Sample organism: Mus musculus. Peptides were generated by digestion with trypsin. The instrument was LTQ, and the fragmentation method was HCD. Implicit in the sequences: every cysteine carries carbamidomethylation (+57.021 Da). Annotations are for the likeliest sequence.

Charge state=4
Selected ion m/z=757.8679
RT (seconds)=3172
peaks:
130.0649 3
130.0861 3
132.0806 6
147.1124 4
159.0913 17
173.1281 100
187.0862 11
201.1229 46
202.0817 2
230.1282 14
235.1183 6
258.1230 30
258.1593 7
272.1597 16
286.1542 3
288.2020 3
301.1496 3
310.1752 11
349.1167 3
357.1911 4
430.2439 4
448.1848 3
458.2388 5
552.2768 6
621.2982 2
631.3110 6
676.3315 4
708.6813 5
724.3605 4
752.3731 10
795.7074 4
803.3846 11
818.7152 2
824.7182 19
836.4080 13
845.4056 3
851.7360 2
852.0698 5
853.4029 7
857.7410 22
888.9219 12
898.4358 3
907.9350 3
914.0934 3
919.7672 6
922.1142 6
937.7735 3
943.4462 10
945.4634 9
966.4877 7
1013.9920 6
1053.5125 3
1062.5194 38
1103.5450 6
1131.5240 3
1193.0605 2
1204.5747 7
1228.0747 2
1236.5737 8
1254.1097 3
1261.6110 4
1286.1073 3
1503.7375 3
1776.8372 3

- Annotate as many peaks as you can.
  147.1124 y1, 310.1752 y2, 724.3605 y5, 853.4029 y6, 966.4877 y7, 1103.5450 y8, 552.2768 y8^2+, 1261.6110 y10, 631.3110 y10^2+, 1503.7375 y12, 752.3731 y12^2+, 845.4056 y14^2+, 1776.8372 y15, 888.9219 y15^2+, 945.4634 y16^2+, 1013.9920 y17^2+, 676.3315 y17^3+, 1062.5194 y18^2+, 708.6813 y18^3+, 1193.0605 y20^2+, 795.7074 y20^3+, 1236.5737 y21^2+, 824.7182 y21^3+, 1286.1073 y22^2+, 857.7410 y22^3+, 919.7672 y23^3+, 943.4462 y24^3+, 201.1229 b2, 272.1597 b3, 458.2388 b4, 130.0861 y1-17, 836.4080 y14-18^2+, 1053.5125 y18-18^2+, 1204.5747 y21-64^2+, 1254.1097 y22-64^2+, 173.1281 a2, 430.2439 a4, 202.0817 int. SN, 230.1282 int. AW-28, 235.1183 int. PH, 258.1230 int. AW, 258.1593 int. WV-28, 286.1542 int. WV, 301.1496 int. VSN, 349.1167 int. SNM(ox), 357.1911 int. VAW, 448.1848 int. VSNM(ox), 621.2982 int. PHLSAD, 159.0913 imm W

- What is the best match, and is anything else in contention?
  TVAWVSNM(ox)PHLSADIESAHIEREEYK [99%]

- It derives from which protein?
  Ras/Rap GTPase-activating protein SynGAP (Syngap1, F6SEU4), residues 1151 to 1176.

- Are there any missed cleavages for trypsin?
  The peptide has 1, after R22.

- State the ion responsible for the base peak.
  The peak at m/z 173.1281 is assigned to a2, which represents the first 2 residues (TV), charge 1+, minus CO.

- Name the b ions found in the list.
  b2, b3 and b4.